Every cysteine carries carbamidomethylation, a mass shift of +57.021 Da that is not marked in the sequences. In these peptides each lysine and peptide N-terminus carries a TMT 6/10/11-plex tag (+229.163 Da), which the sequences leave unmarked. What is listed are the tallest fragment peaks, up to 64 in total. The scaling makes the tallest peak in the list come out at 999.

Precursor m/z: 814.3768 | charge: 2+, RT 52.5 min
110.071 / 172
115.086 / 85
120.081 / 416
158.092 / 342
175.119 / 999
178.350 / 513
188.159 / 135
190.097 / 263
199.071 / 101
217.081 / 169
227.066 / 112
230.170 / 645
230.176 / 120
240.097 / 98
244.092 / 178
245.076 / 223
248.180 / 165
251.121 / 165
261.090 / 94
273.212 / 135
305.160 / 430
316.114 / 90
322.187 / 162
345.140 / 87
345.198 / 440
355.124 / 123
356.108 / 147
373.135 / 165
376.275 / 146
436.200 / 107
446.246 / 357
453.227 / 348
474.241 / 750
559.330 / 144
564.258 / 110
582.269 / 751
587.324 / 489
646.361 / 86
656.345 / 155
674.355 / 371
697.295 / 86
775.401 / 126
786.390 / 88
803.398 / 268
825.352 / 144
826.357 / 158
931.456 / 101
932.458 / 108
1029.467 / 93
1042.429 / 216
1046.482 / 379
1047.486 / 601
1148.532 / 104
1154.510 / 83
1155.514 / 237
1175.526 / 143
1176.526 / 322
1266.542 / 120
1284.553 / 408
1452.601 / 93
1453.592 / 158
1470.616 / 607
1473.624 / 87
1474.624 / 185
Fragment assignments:
ion	m/z
Imm-F	120.081
y1-NH3	158.092
y1	175.119
SE-H2O internal	199.071
SE internal	217.081
DE-H2O internal	227.066
intact tag	230.170
QD internal	244.092
DE internal	245.076
EM internal	261.090
y2-NH3	305.160
y2	322.187
SEQ internal	345.140
b1	345.198
EQD-H2O internal	355.124
EQD internal	373.135
y3-NH3	436.200
a2	446.246
y3	453.227
b2	474.241
a3	559.330
y4-H2O	564.258
y4	582.269
b3	587.324
a4	646.361
b4-H2O	656.345
b4	674.355
y5	697.295
a5	775.401
b5	803.398
y6	825.352
b6	931.456
b6 M+1	932.458
b7	1046.482
y9	1154.510
b8	1175.526
Leading candidate: DELSEQDEMFR
ID confidence: 99%
Modifications: only the fixed ones | Theoretical neutral mass: 1626.7398 Da | Precursor mass error: -0.5 ppm | Explained intensity: 63% | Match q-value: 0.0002

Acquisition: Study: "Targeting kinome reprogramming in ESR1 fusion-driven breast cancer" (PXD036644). Species in the dataset: Homo sapiens and Mus musculus. Sample conditions: material: patient-derived xenograft tumor; clinical group: ER-positive breast cancer; fraction: 04. Enzyme used for proteolysis: trypsin. Fragmentation was carried out by HCD, with LTQ Orbitrap as the instrument.